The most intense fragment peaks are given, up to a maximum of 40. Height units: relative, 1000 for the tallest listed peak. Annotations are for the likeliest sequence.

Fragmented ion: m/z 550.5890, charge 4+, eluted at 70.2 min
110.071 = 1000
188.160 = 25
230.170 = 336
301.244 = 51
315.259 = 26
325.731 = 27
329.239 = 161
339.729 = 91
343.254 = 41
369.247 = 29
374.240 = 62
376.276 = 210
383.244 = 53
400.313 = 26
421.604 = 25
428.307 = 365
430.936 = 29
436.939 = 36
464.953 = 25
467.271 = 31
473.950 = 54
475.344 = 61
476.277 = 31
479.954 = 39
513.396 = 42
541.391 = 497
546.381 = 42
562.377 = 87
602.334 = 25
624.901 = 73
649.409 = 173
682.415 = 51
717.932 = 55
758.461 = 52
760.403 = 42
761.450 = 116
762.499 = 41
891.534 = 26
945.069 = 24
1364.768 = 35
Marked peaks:
376.276	y1+ +K[TMT6plex]
475.344	y2+ +V
562.377	y3+ +S
649.409	y4+ +S
762.499	y5+ +L
891.534	y6+ +E
624.901	y7++ +K[TMT6plex]
682.415	y8++ +D
717.932	y9++ +A
761.450	y10++ +S
329.239	b1+ +[TMT6plex]-V
428.307	b2+ +V
541.391	b3+ +L
339.729	b4++ +H
383.244	b5++ +S
476.277	b7++ +AD
436.939	b8+++ +K[TMT6plex]
479.954	b9+++ +E
374.240	b5-H2O++
467.271	b7-H2O++
301.244	a1+
400.313	a2+
513.396	a3+
602.334	DK[TMT6plex]E internal
110.071	immonium H
230.170	cleaved tag
Best hit: [TMT6plex]-VVLHSADK[TMT6plex]ELSSVK[TMT6plex]
Chance of being right: 99%
Modified residues: a TMT 6/10/11-plex tag on the N-terminus, a TMT 6/10/11-plex tag on K8 and a TMT 6/10/11-plex tag on K14
Elemental formula: C90[13C]12H174N21[15N]3O28
Calculated monoisotopic mass: 2198.3243 Da
Protein's organism: Homo sapiens
Residues the ladder does not order: none

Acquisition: Derived from Homo sapiens. The sample: strain: HUDEP2; material: cells; mixed conditions: wild type and HBB knockout. The proteins had been digested by trypsin. Mass spectrometer: LTQ Orbitrap. Fragmentation method: HCD.